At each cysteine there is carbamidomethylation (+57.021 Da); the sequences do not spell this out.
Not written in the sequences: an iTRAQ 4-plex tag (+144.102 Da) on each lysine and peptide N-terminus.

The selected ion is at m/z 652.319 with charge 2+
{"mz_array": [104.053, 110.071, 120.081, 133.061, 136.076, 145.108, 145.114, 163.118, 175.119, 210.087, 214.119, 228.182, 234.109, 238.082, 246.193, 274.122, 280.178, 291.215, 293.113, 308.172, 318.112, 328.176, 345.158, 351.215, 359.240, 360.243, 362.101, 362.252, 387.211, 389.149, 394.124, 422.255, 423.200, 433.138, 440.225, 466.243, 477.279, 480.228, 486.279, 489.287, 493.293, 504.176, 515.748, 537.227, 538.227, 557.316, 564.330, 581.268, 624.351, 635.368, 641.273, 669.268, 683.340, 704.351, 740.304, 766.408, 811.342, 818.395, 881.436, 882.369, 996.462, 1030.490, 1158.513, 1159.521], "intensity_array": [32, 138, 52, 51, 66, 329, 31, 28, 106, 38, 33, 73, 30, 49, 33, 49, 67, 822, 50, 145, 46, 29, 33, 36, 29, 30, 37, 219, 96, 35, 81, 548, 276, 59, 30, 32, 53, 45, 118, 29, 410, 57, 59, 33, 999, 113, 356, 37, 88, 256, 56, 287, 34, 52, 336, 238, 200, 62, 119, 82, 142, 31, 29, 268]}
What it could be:
- YDDMAAAMK, 99%
Modifications: only the fixed ones; Backbone bonds with an ion: 8 of 8; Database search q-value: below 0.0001; Neutral mass: 1302.623 Da
Peak annotations:
imm(M) 104.053
imm(Y) 136.076
intact tag 145.108
internal AAA 214.119
internal MAA 274.122
a1 280.178
y1 291.215
b1 308.172
internal DMA 318.112
internal MAAA 345.158
internal DDM 362.101
internal DMAA 389.149
y2 422.255
b2 423.200
internal DDMA 433.138
y3 493.293
b3 538.227
y4 564.330
y5 635.368
a4 641.273
b4 669.268
b5 740.304
y6 766.408
b6 811.342
y7 881.436
y8 996.462

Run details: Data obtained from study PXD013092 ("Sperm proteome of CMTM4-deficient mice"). Sample from Mus musculus. The sample: material: sperm; itraq mix: Cmtm4 knockout and wild type. For digestion, trypsin was used. The instrument was Q Exactive.